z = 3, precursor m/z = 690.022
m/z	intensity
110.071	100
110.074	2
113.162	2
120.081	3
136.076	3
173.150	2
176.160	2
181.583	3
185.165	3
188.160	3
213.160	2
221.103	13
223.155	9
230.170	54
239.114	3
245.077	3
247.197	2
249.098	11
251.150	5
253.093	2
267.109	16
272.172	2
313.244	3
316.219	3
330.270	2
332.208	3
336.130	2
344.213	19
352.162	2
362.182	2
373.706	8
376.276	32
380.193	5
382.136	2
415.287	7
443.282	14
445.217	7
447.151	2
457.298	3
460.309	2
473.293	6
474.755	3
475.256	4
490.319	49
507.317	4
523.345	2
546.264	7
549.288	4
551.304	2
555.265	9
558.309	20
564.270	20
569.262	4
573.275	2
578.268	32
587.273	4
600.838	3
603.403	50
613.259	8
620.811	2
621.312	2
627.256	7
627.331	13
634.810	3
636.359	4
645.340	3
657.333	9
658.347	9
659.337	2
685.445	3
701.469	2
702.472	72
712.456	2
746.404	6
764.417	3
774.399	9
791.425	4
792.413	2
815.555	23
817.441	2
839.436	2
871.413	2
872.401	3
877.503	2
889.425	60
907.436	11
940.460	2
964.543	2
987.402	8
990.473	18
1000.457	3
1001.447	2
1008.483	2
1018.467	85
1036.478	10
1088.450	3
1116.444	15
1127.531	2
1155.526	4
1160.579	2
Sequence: (tmt)-NVDS(ph)FDEHIVINK(tmt)
Estimated confidence: near certain
Monoisotopic mass: 2067.0444 Da
Intensity explained: 74%
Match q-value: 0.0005
Protein match: Zinc finger protein, putative (PF3D7_1008100, Q8IJW2)
Location: 1120-1132
Observed mass: 2067.044 Da
Assignments: 376.276 [y1+], 490.319 [y2+], 603.403 [y3+], 702.472 [y4+], 815.555 [y5+], 344.213 [b1+], 443.282 [b2+], 558.309 [b3+], 987.402 [b6+], 1116.444 [b7+], 627.256 [b8++], 473.293 [y2-NH3+], 685.445 [y4-NH3+], 627.331 [b4-H3PO4+], 774.399 [b5-H3PO4+], 889.425 [b6-H3PO4+], 1018.467 [b7-H3PO4+], 1155.526 [b8-H3PO4+], 578.268 [b8-H3PO4++], 634.810 [b9-H3PO4++], 316.219 [a1+], 415.287 [a2+], 1088.450 [a7+], 185.165 [internal IV-CO], 213.160 [internal IV], 223.155 [internal HI-CO], 239.114 [internal EH-CO], 245.077 [internal DE], 249.098 [internal EH-H2O], 251.150 [internal HI], 267.109 [internal EH], 362.182 [internal EHI-H2O], 380.193 [internal EHI], 382.136 [internal DEH], 110.071 [immonium H], 120.081 [immonium F], 230.170 [tag ion]

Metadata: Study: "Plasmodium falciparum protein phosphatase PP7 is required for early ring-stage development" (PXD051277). Organism of origin: Plasmodium falciparum 3D7. Conditions of this sample: strain: 3D7 DiCre PP7-HA:loxP; material: schizonts (saponin-lysed parasite pellet); medium: RPMI 1640 with Albumax II in human erythrocytes; extract: SMOAC phosphopeptide enrichment, basic reversed-phase fractionation; tmt channels: vehicle (DMSO) vs rapamycin-induced PP7 disruption, 5 each; fraction: fraction 4. The proteins were cleaved with trypsin. The mass spectrometer used was Orbitrap Eclipse, with HCD as the fragmentation method.